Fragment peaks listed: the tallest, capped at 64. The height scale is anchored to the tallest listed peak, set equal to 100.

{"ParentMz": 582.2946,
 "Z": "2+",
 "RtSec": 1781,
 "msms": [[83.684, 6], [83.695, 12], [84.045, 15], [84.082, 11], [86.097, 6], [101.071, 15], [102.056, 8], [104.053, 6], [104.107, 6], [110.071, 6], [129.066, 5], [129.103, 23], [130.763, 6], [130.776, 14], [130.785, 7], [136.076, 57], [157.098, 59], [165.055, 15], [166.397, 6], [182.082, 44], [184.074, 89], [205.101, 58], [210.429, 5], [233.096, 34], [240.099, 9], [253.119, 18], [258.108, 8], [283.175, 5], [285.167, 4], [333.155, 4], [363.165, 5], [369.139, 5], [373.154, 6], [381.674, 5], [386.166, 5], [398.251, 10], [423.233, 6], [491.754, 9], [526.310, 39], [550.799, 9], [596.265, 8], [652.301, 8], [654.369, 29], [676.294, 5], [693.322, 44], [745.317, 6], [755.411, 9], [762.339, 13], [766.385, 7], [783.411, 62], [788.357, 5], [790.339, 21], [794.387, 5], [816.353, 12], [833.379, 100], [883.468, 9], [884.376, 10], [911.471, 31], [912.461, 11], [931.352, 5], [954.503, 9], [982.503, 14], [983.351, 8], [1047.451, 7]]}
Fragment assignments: 182.082 is y(1) +Y, 253.119 is y(2) +A, 285.167 is b(2) +RQ, 398.251 is b(3) +L, 526.310 is b(4) +Q, 654.369 is b(5) +Q, 783.411 is b(6) +E, 911.471 is b(7) +Q, 982.503 is b(8) +A, 491.754 is b(8)^2, 363.165 is y(3)-18, 766.385 is b(6)-17, 755.411 is a(6), 386.166 is int QQE, 84.045 is immonium E-18, 86.097 is immonium L/I, 101.071 is immonium Q, 102.056 is immonium E, 136.076 is immonium Y
Peptide matches:
1. RQLQQEQAY (99%)
Modified residues: none; Elemental formula: C49H78N16O17; Calculated monoisotopic mass: 1162.5731 Da; Precursor mass error: +1.3 ppm; Explained intensity: 35%; Taxon: Homo sapiens

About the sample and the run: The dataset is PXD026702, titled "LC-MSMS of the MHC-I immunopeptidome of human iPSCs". Sampled organism(s): Homo sapiens. The peptides were measured without protease digestion. Instrument = Q Exactive HF.